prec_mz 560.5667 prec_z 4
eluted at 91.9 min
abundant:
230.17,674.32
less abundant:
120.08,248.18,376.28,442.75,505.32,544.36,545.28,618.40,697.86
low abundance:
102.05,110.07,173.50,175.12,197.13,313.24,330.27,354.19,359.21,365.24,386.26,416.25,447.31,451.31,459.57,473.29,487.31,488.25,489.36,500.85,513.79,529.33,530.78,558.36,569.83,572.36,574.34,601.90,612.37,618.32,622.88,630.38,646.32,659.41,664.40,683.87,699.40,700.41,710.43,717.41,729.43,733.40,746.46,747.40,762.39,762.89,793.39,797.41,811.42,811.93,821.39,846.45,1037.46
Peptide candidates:
1. [+229.1629]-EEGEFTDK[+229.1629]VQIEK[+229.1629] | confident
PTMs: a TMT 6/10/11-plex tag on the N-terminus, a TMT 6/10/11-plex tag on K8 and a TMT 6/10/11-plex tag on K13; Theoretical neutral mass: 2238.2352 Da; Explained intensity: 61%; Cleavages seen: 12 of 12; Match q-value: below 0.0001; Order taken from the database: none
Peak labels: 102.05 (Imm-E) | 120.08 (Imm-F) | 230.17 (whole tag) | 359.21 (b1) | 376.28 (y1) | 473.29 (DK[+229.1629] internal) | 487.31 (y2-H2O) | 488.25 (b2) | 505.32 (y2) | 545.28 (b3) | 572.36 (DK[+229.1629]V internal) | 574.34 (TDK[+229.1629] internal) | 601.90 (y6(2+)) | 618.40 (y3) | 646.32 (a4) | 659.41 (y7(2+)) | 674.32 (b4) | 697.86 (b8(2+)) | 700.41 (DK[+229.1629]VQ internal) | 729.43 (y4-NH3) | 746.46 (y4) | 747.40 (b9(2+)) | 793.39 (a5) | 811.42 (b10(2+)) | 811.93 (b10(2+) M+1) | 821.39 (b5) | 1037.46 (b7)

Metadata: The sample was obtained from Sus scrofa domesticus. Conditions of this sample: strain: Large White; material: myocardial tissue. The digesting enzyme was trypsin. Spectra were acquired by HCD fragmentation; the instrument was Orbitrap Fusion.